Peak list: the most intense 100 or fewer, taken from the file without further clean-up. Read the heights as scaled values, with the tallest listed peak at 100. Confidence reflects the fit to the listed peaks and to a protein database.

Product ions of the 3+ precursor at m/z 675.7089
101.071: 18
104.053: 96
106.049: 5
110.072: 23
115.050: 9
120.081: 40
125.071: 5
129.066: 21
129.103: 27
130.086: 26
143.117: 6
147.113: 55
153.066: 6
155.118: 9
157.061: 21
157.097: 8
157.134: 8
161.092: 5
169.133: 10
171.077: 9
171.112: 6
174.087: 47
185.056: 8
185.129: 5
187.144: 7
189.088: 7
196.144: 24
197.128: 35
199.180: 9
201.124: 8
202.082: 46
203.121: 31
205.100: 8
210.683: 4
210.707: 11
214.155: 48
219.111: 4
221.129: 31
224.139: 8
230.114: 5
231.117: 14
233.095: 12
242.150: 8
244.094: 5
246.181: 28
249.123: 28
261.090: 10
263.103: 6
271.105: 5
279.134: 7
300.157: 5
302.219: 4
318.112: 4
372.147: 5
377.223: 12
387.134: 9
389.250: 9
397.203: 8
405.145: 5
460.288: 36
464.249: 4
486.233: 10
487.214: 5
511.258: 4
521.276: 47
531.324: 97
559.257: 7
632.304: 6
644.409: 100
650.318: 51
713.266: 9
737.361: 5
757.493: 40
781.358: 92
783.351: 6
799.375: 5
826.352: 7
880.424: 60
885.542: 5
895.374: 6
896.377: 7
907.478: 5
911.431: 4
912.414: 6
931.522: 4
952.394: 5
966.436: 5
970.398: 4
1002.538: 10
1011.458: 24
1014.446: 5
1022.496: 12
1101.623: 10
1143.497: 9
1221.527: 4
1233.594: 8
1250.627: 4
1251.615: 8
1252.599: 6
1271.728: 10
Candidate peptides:
1. QIFDIHGLDTQIIAASIR[Methyl]: fairly high
Modifications: methylation on R18 | Chemical formula: C91H149N25O27 | Calculated mass: 2024.1055 Da | Mass error: -0.3 ppm | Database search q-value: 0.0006 | Taxon: Bacillus subtilis | Stretches of unproven order: Q1-I2, F3-H6, G7-L8, D9-T10, I17-R18
Identified fragments: 644.409 = y6 | 531.324 = y5 | 214.155 = a2 | 120.081 = immonium F | 757.493 = y7 | 460.288 = y4 | 110.072 = immonium H | 101.071 = a1 | 1022.496 = b9-NH3 | 1271.728 = y12 | 1101.623 = y10 | 486.233 = b4-H2O | 389.250 = y3 | 397.203 = b7-H2O++ | 1251.615 = b11-NH3 | 224.139 = b2-H2O | 242.150 = b2 | 487.214 = b4-NH3 | 737.361 = b6-NH3 | 230.114 = internal AAS | 907.478 = b8-NH3 | 885.542 = y8 | 1250.627 = b11-H2O | 511.258 = b9-H2O++ | 302.219 = y2

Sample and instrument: Species sampled: Bacillus subtilis subsp. subtilis str. 168. Conditions of this sample: strain: 168. The digesting enzyme was trypsin. Instrument = Q Exactive.